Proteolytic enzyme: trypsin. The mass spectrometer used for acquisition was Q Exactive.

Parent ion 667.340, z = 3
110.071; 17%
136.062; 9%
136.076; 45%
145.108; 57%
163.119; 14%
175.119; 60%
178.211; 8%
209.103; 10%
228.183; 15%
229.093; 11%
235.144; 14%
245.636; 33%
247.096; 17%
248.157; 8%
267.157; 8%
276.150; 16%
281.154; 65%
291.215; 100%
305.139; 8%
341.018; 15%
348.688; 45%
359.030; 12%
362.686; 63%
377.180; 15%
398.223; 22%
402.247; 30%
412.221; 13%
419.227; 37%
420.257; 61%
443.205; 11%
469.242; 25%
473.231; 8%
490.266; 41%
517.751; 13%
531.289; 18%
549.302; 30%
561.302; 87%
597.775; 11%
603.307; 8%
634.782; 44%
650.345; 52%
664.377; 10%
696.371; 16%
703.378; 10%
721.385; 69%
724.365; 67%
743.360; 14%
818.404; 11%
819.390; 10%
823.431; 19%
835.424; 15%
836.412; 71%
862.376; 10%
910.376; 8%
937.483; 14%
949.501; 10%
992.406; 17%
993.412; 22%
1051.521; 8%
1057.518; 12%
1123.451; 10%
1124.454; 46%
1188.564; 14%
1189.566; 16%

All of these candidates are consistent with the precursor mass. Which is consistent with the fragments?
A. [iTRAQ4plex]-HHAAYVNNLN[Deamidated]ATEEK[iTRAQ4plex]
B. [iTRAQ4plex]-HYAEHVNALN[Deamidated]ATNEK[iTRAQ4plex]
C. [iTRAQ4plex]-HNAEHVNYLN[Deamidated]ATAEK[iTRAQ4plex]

The answer is A. b and y ions matched to peaks: 19 for A, 2 for B and 2 for C.

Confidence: 98%
Peak annotations:
| m/z | ion |
|---|---|
| 110.071 | imm. H |
| 136.076 | imm. Y |
| 145.108 | whole tag |
| 209.103 | internal HA |
| 229.093 | internal NN |
| 245.636 | b3++ |
| 281.154 | b4++ |
| 291.215 | y1 |
| 362.686 | b5++ |
| 377.180 | internal YVN |
| 402.247 | y2-H2O |
| 412.221 | b6++ |
| 419.227 | b2 |
| 420.257 | y2 |
| 443.205 | internal HAAY |
| 469.242 | b7++ |
| 490.266 | b3 |
| 517.751 | b8-NH3++ |
| 531.289 | y3-H2O |
| 549.302 | y3 |
| 561.302 | b4 |
| 650.345 | y4 |
| 696.371 | a5 |
| 703.378 | y5-H2O |
| 721.385 | y5 |
| 724.365 | b5 |
| 818.404 | y6-H2O |
| 819.390 | y6-NH3 |
| 823.431 | b6 |
| 836.412 | y6 |
| 937.483 | b7 |
| 949.501 | y7 |
| 1051.521 | b8 |